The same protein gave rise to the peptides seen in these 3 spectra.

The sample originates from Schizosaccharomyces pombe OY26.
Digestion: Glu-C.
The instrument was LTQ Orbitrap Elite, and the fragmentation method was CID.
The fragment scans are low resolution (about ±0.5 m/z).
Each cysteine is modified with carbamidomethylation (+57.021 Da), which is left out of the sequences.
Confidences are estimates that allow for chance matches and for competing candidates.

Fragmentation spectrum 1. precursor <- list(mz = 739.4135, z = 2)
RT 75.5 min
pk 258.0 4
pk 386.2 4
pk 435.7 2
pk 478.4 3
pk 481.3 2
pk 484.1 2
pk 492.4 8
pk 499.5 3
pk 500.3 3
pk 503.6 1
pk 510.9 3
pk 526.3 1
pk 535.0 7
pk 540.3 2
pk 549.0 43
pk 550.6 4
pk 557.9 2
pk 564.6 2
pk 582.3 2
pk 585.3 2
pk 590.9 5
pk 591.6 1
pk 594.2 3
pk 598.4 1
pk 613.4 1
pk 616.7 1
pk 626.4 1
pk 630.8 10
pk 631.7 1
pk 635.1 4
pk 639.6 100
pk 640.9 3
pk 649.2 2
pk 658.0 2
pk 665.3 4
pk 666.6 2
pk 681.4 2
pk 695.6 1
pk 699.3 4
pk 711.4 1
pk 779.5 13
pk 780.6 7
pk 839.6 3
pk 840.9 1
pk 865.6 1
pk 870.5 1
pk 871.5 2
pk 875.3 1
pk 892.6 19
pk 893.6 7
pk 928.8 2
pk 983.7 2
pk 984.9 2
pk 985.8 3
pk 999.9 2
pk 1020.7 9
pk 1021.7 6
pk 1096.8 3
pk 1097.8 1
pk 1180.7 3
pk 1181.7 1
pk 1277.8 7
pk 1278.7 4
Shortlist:
1. SLPCKINTRLLY	near certain
Fragment annotation:
564.6	y(4)
665.3	y(5)
779.5	y(6)
892.6	y(7)
1020.7	y(8)
510.9	y(8)(2+)
1180.7	y(9)
590.9	y(9)(2+)
1277.8	y(10)
639.6	y(10)(2+)
699.3	b(6)
681.4	b(6)-H2O
630.8	y(10)-H2O(2+) or y(10)-NH3(2+)
780.6	y(6) M+1
893.6	y(7) M+1
1021.7	y(8) M+1
1181.7	y(9) M+1

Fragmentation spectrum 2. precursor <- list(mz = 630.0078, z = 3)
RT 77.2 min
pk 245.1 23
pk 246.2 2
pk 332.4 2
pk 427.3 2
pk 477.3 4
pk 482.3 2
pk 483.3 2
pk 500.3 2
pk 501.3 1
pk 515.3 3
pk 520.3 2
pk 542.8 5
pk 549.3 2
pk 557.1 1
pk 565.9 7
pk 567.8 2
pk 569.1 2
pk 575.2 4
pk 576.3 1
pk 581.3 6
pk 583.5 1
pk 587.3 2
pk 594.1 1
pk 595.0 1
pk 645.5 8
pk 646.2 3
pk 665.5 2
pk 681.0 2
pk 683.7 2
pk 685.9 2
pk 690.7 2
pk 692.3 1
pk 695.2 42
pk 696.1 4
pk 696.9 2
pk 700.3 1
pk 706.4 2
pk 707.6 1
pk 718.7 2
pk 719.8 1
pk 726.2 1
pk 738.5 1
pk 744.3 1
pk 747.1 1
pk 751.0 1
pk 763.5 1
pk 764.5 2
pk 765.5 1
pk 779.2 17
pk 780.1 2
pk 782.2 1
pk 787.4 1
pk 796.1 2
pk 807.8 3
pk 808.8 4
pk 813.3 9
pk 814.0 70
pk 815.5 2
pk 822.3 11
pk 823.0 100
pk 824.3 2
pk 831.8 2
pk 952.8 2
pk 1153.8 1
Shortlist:
1. LLHRADFVSLHVPASPE	near certain
Fragment annotation:
245.1	y(2)
332.4	y(3)
427.3	b(7)(2+)
477.3	b(8)(2+)
645.5	b(11)(2+)
695.2	b(12)(2+)
779.2	b(14)(2+)
813.3	b(15)-H2O(2+)
822.3	b(15)(2+) or y(15)-H2O(2+)

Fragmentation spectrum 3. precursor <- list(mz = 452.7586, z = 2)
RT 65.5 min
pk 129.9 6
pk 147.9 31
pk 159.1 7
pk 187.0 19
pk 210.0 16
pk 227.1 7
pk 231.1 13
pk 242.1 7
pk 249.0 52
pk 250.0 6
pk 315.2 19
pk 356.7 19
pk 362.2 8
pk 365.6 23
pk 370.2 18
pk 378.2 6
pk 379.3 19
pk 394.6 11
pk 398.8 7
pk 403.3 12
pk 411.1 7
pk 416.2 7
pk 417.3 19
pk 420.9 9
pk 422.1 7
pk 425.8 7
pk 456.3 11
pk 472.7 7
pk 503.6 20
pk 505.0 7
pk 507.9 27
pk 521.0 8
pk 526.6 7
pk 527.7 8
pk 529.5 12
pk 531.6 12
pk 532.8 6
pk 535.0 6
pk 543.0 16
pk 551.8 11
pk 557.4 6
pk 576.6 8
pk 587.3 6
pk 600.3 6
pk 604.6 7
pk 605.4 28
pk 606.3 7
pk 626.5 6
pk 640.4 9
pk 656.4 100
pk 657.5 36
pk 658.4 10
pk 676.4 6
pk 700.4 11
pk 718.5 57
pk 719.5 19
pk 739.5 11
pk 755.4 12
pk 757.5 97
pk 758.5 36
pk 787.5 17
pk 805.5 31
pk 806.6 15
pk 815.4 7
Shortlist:
1. VSLRSLTE	near certain
Fragment annotation:
147.9	y(1)
249.0	y(2)
362.2	y(3)
605.4	y(5)
718.5	y(6)
805.5	y(7)
403.3	y(7)(2+)
187.0	b(2)
456.3	b(4)
656.4	b(6)
757.5	b(7)
231.1	y(2)-H2O
587.3	y(5)-H2O
700.4	y(6)-H2O
787.5	y(7)-H2O
739.5	b(7)-H2O
159.1	a(2)
606.3	y(5) M+1
657.5	b(6) M+1
719.5	y(6) M+1
758.5	b(7) M+1
806.6	y(7) M+1

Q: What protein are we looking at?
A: Putative D-3-phosphoglycerate dehydrogenase (SPCC364.07, P87228).

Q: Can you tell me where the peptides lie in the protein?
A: LLHRADFVSLHVPASPE (244-260), VSLRSLTE (382-389), SLPCKINTRLLY (455-466).

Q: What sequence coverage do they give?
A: The sequence coverage is 37 of 466 residues, equal to 8%.